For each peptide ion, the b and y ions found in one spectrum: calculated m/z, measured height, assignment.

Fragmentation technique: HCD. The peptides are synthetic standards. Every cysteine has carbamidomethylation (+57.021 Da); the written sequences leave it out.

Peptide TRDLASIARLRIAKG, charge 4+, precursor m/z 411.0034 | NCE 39
138.09	1% = y3(2+)
187.10	5% = b3(2+)
204.13	8% = y2
258.16	10% = b2
275.17	2% = y3
362.24	1% = y10(3+)
373.18	100% = b3
388.26	1% = y4
407.27	1% = y7(2+)
418.59	16% = b11(3+)
442.79	8% = y8(2+)
456.28	6% = b12(3+)
479.96	5% = b13(3+)
486.27	38% = b4
492.78	1% = b9(2+)
499.34	10% = y9(2+)
513.99	1% = y14(3+)
522.66	3% = b14(3+)
542.85	36% = y10(2+)
544.36	2% = y5
557.30	12% = b5
578.37	20% = y11(2+)
634.91	1% = y12(2+)
644.34	8% = b6
657.44	6% = y6
719.44	1% = b13(2+)
757.42	1% = b7

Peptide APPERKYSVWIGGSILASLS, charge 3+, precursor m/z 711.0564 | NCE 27
106.05	5% = y1
169.10	4% = b2
219.13	19% = y2
306.17	4% = y3
377.20	3% = y4
490.29	2% = y5
664.36	9% = b11(2+)
764.90	19% = b14(2+)
821.44	100% = b15(2+)
842.45	2% = b7
868.99	2% = y16(2+)
877.98	41% = b16(2+)
913.50	41% = b17(2+)
933.51	3% = y17(2+)
957.02	63% = b18(2+)
1202.68	3% = y12

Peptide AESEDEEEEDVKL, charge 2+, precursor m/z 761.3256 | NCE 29
132.10	3% = y1
201.09	100% = b2
260.20	78% = y2
288.12	22% = b3
359.27	27% = y3
417.16	5% = b4
474.29	18% = y4
532.19	7% = b5
553.25	1% = y9(2+)
603.33	14% = y5
617.77	1% = y10(2+)
661.23	3% = b6
725.81	1% = y12(2+)
732.38	17% = y6
790.27	3% = b7
861.42	18% = y7
919.32	2% = b8
990.46	15% = y8
1048.36	1% = b9
1105.49	37% = y9
1163.39	5% = b10
1234.53	13% = y10
1262.45	2% = b11
1321.56	49% = y11
1450.61	1% = y12

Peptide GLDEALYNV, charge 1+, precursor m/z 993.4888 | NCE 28
171.11	4% = b2
232.13	31% = y2
286.14	22% = b3
395.19	17% = y3
415.18	14% = b4
486.22	100% = b5
508.28	11% = y4
579.31	5% = y5
599.30	73% = b6
762.37	37% = b7
876.41	4% = b8

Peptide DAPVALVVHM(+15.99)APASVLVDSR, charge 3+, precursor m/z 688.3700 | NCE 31
175.12	6% = y1
187.07	22% = b2
262.15	48% = y2
284.12	15% = b3
377.18	7% = y3
383.19	11% = b4
454.23	10% = b5
472.26	23% = y9(2+)
476.25	27% = y4
525.28	8% = b10(2+)
589.33	36% = y5
644.84	7% = b13(2+)
649.83	24% = y12(2+)
666.38	7% = b7
699.36	17% = y13(2+)
748.90	12% = y14(2+)
775.43	20% = y7
805.44	36% = y15(2+)
840.96	100% = y16(2+)
846.47	10% = y8
890.49	34% = y17(2+)
901.48	7% = b18(2+)
939.02	28% = y18(2+)
943.52	59% = y9
1014.56	24% = y10
1120.58	11% = b11
1161.59	13% = y11
1298.65	10% = y12

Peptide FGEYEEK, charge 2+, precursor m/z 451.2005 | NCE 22
147.11	12% = y1
205.10	42% = b2
276.16	15% = y2
334.14	15% = b3
405.20	5% = y3
568.26	30% = y4
626.25	4% = b5
697.30	43% = y5
754.33	100% = y6

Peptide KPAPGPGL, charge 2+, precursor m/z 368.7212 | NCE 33
132.10	22% = y1
189.12	2% = y2
197.63	1% = b4(2+)
226.15	12% = b2
274.66	1% = b6(2+)
286.18	23% = y3
297.19	17% = b3
303.17	1% = b7(2+)
343.20	7% = y4
394.24	3% = b4
440.25	13% = y5
451.27	100% = b5
511.29	2% = y6
548.32	1% = b6
605.34	26% = b7

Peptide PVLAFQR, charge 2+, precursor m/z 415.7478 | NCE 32
175.12	11% = y1
197.13	38% = b2
303.18	3% = y2
310.21	5% = b3
317.69	1% = y5(2+)
381.25	2% = b4
450.25	10% = y3
521.28	34% = y4
528.32	1% = b5
634.37	100% = y5
733.44	30% = y6

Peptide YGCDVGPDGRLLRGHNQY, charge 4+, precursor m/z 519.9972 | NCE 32
182.08	37% = y1
221.09	28% = b2
310.14	2% = y2
381.12	11% = b3
405.22	6% = y10(3+)
424.18	2% = y3
475.92	6% = y12(3+)
494.92	12% = y13(3+)
496.15	13% = b4
527.95	6% = y14(3+)
551.94	2% = b15(3+)
566.29	5% = y15(3+)
589.95	2% = b16(3+)
595.22	3% = b5
607.33	29% = y10(2+)
619.63	8% = y16(3+)
632.64	2% = b17(3+)
638.64	10% = y17(3+)
664.84	4% = y11(2+)
713.37	25% = y12(2+)
741.88	100% = y13(2+)
791.42	36% = y14(2+)
848.93	45% = y15(2+)

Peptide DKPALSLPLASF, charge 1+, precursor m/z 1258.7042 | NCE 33
166.09	4% = y1
244.13	10% = b2
253.12	5% = y2
324.16	8% = y3
341.18	4% = b3
412.22	9% = b4
437.24	2% = y4
525.30	47% = b5
534.29	93% = y5
612.34	42% = b6
647.38	23% = y6
725.42	100% = b7
734.41	2% = y7
822.47	8% = b8
935.56	12% = b9
1006.59	17% = b10
1015.58	13% = y10
1093.63	8% = b11
1143.68	5% = y11

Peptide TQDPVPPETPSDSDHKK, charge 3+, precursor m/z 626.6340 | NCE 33
147.11	2% = y1
206.64	1% = y3(2+)
230.11	19% = b2
275.21	3% = y2
345.14	16% = b3
412.27	8% = y3
442.19	3% = b4
457.22	8% = y8(2+)
507.75	3% = y9(2+)
541.26	6% = b5
572.27	1% = y10(2+)
614.33	4% = y5
620.79	8% = y11(2+)
638.31	2% = b6
669.32	100% = y12(2+)
718.85	1% = y13(2+)
729.35	2% = y6
816.38	4% = y7
824.89	1% = y15(2+)
864.41	1% = b8
866.39	1% = b16(2+)
913.44	15% = y8
965.46	1% = b9
1014.49	4% = y9
1143.53	2% = y10
1240.58	6% = y11
1337.63	8% = y12

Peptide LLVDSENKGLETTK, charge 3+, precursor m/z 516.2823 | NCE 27
147.11	2% = y1
227.18	18% = b2
248.16	1% = y2
326.24	1% = b3
349.21	2% = y3
445.75	1% = y8(2+)
478.25	1% = y4
510.27	1% = y9(2+)
553.79	12% = y10(2+)
611.30	23% = y11(2+)
648.36	4% = y6
660.84	100% = y12(2+)
717.38	25% = y13(2+)
776.45	1% = y7
890.49	1% = y8
1106.57	1% = y10
1221.60	1% = y11

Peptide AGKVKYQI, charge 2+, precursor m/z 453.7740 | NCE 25
129.07	12% = b2
132.10	30% = y1
257.16	25% = b3
260.16	13% = y2
324.20	8% = b6(2+)
356.23	45% = b4
388.23	45% = b7(2+)
389.74	69% = y6(2+)
418.26	100% = y7(2+)
423.22	19% = y3
484.32	15% = b5
551.32	44% = y4
647.39	24% = b6
650.39	98% = y5
775.45	33% = b7
778.48	13% = y6
835.50	12% = y7